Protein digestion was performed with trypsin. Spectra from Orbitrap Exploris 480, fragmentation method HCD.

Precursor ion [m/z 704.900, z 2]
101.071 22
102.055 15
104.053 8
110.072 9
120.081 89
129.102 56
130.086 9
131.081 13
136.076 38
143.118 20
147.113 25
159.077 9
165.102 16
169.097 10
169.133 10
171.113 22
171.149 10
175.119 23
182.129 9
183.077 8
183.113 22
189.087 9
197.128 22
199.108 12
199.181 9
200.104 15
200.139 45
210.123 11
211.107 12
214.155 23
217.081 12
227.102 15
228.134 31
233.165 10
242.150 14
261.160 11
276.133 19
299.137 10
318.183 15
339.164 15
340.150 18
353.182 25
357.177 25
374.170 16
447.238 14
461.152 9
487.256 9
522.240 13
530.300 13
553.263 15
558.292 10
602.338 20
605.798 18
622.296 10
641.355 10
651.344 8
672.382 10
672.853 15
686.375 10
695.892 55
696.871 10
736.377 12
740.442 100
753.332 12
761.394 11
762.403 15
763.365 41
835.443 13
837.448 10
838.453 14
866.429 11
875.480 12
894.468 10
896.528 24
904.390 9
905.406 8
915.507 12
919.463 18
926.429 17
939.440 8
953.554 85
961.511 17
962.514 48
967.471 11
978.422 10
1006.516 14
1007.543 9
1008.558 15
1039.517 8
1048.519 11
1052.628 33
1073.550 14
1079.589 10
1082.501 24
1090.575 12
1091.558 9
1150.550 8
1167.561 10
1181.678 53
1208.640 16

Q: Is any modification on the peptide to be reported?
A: None.

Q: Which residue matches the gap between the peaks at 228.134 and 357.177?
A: gap=129.043; residue=glutamate (E); residue mass=129.043

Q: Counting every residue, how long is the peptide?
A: 13 residues.

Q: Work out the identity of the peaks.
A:
- y1 +R, 175.119
- y4 +QLN, 530.300
- y6 +PL, 740.442
- y8 +GV, 896.528
- y9 +G, 953.554
- y10 +V, 1052.628
- y11 +E, 1181.678
- b2 +QV, 228.134
- b3 +E, 357.177
- b10, 1007.543
- b2-H2O, 210.123
- b2-NH3, 211.107
- b3-H2O, 339.164
- b3-NH3, 340.150
- b6-NH3, 553.263
- b7-H2O, 651.344
- a1, 101.071
- a2, 200.139
- prec-H2O++, 695.892
- imm E, 102.055

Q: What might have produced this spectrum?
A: QVEVGGVPLQLNR, 0.99
Probable second peptide in the scan: SLKDTLMAMTSGR/2 at m/z 705.86, with y6 622.296, y8 866.429, y9 967.471, y10 1082.501